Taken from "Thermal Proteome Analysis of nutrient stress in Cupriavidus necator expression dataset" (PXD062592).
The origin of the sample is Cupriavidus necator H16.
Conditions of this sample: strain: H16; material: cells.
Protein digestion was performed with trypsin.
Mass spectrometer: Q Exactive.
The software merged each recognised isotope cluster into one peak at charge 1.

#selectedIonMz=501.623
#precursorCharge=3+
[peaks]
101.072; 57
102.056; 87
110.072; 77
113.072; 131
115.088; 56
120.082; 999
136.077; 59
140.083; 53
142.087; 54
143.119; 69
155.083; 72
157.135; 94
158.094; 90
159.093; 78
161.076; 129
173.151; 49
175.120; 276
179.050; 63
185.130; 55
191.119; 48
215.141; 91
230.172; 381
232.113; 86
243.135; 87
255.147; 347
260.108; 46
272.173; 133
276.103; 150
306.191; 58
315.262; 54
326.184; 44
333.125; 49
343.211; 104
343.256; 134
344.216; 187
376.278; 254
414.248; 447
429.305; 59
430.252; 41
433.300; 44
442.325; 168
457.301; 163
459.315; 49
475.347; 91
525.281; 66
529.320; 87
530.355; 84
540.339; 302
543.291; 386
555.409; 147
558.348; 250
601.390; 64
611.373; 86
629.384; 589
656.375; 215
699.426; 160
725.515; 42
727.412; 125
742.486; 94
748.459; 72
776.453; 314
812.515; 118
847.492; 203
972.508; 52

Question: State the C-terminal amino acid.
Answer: It is arginine (R).

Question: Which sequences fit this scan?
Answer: [TMT6plex]-NITAFALEAAPR
Confidence in the match: confident

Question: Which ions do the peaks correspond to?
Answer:
- imm(F), 120.082
- b_4, 629.384
- y_4, 414.248
- y_5, 543.291
- tag ion, 230.172
- y_2-NH3, 255.147
- b_5, 776.453
- b_3-H2O, 540.339
- y_1, 175.120
- b_3, 558.348
- y_6, 656.375
- b_6, 847.492
- b_1, 344.216
- b_2, 457.301
- y_2, 272.173
- y_7, 727.412
- y_3, 343.211
- internal-AL-CO, 157.135
- internal-IT, 215.141
- y_1-NH3, 158.094
- internal-LE, 243.135
- imm(E), 102.056
- b_4-H2O, 611.373
- a_3, 530.355
- a_5, 748.459
- y_5-H2O, 525.281
- a_4, 601.390
- a_2, 429.305
- internal-AL, 185.130
- y_3-NH3, 326.184

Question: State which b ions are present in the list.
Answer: b1, b2, b3, b4, b5 and b6.

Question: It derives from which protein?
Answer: NAD(P) transhydrogenase subunit alpha part 1 (pntAa3, Q0K718), residues 108 to 119; number of other genes with the same peptide: 2.

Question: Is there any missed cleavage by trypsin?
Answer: Zero missed sites.

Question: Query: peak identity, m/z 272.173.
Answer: It is y_2 at m/z 272.173: the last 2 residues (PR), charge 1+.